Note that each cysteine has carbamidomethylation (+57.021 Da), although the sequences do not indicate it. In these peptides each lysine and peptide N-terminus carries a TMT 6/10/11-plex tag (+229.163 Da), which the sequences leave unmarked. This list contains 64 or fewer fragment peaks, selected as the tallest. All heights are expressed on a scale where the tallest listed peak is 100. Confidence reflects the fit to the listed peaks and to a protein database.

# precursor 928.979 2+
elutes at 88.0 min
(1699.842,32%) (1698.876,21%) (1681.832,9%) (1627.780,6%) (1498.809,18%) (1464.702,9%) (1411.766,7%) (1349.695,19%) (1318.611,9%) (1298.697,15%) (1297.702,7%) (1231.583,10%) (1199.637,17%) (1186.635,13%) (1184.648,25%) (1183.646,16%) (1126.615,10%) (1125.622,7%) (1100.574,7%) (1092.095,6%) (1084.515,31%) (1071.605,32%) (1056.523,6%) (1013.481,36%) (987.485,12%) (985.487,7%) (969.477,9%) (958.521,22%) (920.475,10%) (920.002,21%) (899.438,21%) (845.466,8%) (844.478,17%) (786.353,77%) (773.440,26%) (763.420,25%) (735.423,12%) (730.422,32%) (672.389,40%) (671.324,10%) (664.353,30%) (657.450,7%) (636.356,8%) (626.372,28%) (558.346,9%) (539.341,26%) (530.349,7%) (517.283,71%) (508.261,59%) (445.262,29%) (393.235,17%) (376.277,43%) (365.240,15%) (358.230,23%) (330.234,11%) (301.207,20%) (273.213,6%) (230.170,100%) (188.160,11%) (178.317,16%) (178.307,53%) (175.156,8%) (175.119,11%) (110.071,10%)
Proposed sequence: YDYDLNAFSYK
Confidence: 99%
Formula: C82[13C]8H127N15[15N]2O25; Backbone bonds with an ion: 10 of 10; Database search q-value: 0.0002; Precursor neutral mass: 1855.943 Da; Order taken from the database: none
Assigned peaks: cleaved tag (230.170), b4 (786.353), b2 (508.261), y1 (376.277), b6 (1013.481), y7 (1071.605), b7 (1084.515), y3 (626.372), y2 (539.341), y4 (773.440), y6 (958.521), b5 (899.438), y9 (1349.695), y5 (844.478), b1 (393.235), a1 (365.240), y8 (1186.635), b3 (671.324), b8 (1231.583), b9 (1318.611), a6 (985.487), a7 (1056.523)
Likely interfering peptide: QSLNPLQDVAANISR [z=2] - y1 (175.119), b2 (445.262), b3 (558.346), b4 (672.389), y7 (730.422), y11 (1183.646)

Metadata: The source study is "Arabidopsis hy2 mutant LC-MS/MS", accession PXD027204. The biological source of the sample is Arabidopsis thaliana. Sample conditions: strain: Col-4; material: seedlings; genotype: wild type; medium: half-strength Murashige and Skoog, 1% sucrose, agar; fraction: 5. The proteins were cleaved with trypsin. Spectra were recorded on Orbitrap Fusion Lumos using HCD fragmentation.